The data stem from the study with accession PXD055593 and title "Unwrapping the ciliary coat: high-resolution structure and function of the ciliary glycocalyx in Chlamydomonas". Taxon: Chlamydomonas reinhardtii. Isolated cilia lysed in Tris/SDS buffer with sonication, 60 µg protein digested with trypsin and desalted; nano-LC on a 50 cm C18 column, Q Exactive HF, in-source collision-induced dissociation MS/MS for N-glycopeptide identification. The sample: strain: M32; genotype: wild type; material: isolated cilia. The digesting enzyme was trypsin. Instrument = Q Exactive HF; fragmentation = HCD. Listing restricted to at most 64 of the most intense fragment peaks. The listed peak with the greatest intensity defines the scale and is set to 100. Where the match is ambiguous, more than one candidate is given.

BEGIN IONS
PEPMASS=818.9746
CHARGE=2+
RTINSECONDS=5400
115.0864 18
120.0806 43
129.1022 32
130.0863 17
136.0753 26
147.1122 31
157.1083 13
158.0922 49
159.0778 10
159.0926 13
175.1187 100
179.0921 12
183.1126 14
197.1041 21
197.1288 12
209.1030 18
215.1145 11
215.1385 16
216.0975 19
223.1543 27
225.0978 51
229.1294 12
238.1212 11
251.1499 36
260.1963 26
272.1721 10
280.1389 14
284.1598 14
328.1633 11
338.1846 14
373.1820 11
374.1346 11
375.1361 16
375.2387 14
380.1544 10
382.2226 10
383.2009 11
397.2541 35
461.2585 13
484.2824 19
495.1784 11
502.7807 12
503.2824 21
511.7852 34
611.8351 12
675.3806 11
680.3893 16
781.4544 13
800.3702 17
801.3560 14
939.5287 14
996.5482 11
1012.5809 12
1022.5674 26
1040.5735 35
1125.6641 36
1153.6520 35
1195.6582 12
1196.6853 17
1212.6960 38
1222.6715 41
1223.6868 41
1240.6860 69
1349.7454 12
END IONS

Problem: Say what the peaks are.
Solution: 129.10: y1-H2O; 130.09: y1-NH3; 147.11: y1; 260.20: y2; 382.22: b7-H2O(2+); 383.20: b3; 397.25: y3; 461.26: b9-H2O(2+); 484.28: y4; 511.79: b10-H2O(2+); 611.84: b12-H2O(2+); 781.45: b7; 939.53: b9; 1012.58: a10; 1022.57: b10-H2O; 1040.57: b10; 1125.66: a11; 1153.65: b11; 1212.70: a12; 1222.67: b12-H2O; 1240.69: b12

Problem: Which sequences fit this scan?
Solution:
#1 RPELALTGTTISHLK	99%